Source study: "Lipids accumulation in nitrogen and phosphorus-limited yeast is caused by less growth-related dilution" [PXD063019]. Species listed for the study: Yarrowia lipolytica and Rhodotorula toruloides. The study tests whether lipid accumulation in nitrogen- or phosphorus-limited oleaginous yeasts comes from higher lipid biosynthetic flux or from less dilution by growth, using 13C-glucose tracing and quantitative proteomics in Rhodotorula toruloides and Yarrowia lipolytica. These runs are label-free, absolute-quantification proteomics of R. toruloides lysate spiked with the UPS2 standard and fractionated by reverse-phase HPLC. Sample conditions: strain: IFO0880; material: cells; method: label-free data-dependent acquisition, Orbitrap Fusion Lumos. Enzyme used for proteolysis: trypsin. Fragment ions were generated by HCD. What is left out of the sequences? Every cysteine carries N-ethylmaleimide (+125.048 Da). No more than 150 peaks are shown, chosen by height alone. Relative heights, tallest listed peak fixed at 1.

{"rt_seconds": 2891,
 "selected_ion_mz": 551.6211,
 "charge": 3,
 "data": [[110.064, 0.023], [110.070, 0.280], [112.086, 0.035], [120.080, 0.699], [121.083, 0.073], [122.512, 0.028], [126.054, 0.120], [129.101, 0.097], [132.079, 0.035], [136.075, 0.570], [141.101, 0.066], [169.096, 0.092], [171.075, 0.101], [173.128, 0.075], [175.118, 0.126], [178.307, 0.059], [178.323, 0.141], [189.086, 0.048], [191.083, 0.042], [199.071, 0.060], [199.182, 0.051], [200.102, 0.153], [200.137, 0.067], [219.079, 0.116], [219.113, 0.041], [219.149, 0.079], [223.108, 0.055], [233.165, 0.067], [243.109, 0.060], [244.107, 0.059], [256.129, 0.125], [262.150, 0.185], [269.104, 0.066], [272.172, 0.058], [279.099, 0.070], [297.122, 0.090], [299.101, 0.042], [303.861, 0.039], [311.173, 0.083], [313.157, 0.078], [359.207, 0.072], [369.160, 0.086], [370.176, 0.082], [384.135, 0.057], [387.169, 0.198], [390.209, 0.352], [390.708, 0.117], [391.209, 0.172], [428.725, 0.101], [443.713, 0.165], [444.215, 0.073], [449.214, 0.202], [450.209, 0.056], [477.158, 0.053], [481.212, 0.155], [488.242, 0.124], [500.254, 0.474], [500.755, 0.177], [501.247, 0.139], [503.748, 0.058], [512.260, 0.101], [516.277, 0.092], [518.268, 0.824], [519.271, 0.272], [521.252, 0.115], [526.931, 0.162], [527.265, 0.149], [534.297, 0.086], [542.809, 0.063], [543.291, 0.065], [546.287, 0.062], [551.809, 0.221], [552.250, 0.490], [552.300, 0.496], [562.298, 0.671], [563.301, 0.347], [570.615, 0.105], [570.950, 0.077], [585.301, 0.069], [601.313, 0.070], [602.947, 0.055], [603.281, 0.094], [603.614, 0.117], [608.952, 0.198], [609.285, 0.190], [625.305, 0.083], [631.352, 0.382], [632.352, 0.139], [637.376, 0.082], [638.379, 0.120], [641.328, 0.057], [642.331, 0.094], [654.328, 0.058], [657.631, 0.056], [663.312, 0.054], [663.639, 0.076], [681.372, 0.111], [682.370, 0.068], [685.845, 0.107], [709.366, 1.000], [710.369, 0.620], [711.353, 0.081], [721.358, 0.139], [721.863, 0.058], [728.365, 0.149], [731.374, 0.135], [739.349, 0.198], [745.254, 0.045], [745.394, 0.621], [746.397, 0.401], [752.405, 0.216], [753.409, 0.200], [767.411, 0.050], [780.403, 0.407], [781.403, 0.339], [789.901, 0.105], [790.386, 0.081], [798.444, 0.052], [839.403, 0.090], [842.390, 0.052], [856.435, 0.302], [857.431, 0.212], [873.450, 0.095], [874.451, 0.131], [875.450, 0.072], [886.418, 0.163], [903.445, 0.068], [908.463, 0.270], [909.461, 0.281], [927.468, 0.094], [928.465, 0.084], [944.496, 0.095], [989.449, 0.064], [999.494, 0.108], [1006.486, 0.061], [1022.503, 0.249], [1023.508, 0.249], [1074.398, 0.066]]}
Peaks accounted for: 175.118 y1+, 262.150 y2+, 390.209 y3+, 518.268 y4+, 631.352 y5+, 745.394 y6+, 873.450 y7+, 944.496 y8+, 546.287 y9++, 449.214 b3+, 562.298 b4+, 709.366 b5+, 780.403 b6+, 908.463 b7+, 1022.503 b8+, 500.254 y4-H2O+, 728.365 y6-NH3+, 927.468 y8-NH3+, 681.372 a5+, 752.405 a6+, 200.102 int AQ, 219.113 int FA, 243.109 int QN, 112.086 imm R-NH3, 120.080 imm F, 136.075 imm Y, 121.083 imm F isotope, 391.209 y3+ isotope, 519.271 y4+ isotope, 563.301 b4+ isotope, 632.352 y5+ isotope, 682.370 a5+ isotope, 710.369 b5+ isotope, 746.397 y6+ isotope, 753.409 a6+ isotope, 781.403 b6+ isotope, 909.461 b7+ isotope, 928.465 y8-NH3+ isotope, 1023.508 b8+ isotope
Rank 1: RYELFAQNLQQSR
How sure: very high, 99%
Modifications: none
Explained intensity: 53%
Backbone bonds with an ion: 10 of 12
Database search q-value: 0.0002
Stretches of unproven order: R1-E3